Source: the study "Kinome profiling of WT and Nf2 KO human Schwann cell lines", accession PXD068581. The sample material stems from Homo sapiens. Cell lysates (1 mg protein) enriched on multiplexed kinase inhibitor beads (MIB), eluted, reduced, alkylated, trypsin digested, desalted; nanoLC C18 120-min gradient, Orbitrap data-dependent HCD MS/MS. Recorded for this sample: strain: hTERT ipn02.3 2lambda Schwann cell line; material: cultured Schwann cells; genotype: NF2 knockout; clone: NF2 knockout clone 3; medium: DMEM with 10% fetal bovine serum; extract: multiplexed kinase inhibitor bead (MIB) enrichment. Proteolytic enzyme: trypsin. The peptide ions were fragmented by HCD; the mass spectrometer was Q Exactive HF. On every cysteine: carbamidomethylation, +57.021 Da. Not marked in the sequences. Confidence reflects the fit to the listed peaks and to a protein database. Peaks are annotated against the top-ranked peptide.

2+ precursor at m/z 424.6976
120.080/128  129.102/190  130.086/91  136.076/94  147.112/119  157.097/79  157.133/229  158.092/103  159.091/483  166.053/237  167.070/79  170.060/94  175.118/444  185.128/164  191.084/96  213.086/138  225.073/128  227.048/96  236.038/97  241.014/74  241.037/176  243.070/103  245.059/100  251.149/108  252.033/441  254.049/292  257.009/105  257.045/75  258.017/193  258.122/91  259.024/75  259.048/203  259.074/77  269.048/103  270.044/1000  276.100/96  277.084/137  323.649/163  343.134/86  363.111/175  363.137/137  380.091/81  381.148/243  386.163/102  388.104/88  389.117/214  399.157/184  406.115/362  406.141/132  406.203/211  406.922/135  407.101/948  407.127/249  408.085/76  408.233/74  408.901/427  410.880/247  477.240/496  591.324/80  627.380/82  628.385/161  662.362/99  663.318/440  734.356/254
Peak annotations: 734.356 y7, 166.053 y1, 277.084 y2-NH3, 276.100 y2-H2O, 343.134 b4
First choice: NGGNVLQM(ox)
Match confidence: about even
Precursor neutral mass: 847.381 Da